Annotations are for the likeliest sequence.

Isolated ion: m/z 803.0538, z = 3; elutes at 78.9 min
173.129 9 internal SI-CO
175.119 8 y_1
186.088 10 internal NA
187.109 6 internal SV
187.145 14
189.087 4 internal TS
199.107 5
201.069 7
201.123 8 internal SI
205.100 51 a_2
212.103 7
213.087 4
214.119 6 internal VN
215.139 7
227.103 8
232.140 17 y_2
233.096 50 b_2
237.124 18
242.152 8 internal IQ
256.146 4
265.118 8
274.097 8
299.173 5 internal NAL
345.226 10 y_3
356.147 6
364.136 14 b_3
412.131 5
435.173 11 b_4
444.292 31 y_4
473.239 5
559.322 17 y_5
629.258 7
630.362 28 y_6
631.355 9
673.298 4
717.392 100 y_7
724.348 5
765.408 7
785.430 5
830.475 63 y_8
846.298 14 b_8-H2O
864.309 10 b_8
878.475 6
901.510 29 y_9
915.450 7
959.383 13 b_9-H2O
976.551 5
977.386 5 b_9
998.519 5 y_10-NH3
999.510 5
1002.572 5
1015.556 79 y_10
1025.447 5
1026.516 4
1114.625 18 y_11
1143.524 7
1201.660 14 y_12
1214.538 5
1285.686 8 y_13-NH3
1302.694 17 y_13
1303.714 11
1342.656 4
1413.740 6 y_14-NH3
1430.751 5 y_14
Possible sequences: {"TMMAC[+125.0477]GGSIQTSVNALSADVLGR": 0.90}
Protein's organism: Homo sapiens
Measured neutral mass: 2406.140 Da

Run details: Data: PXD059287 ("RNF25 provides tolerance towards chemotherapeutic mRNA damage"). Sampled organism(s): Homo sapiens. Conditions of this sample: strain: HAP1; material: cells; dose: 5 µM; time: 4 hours; extract: diGly (ubiquitin remnant) peptide enrichment. Enzyme: trypsin. Run on Q Exactive Plus, fragmented with HCD.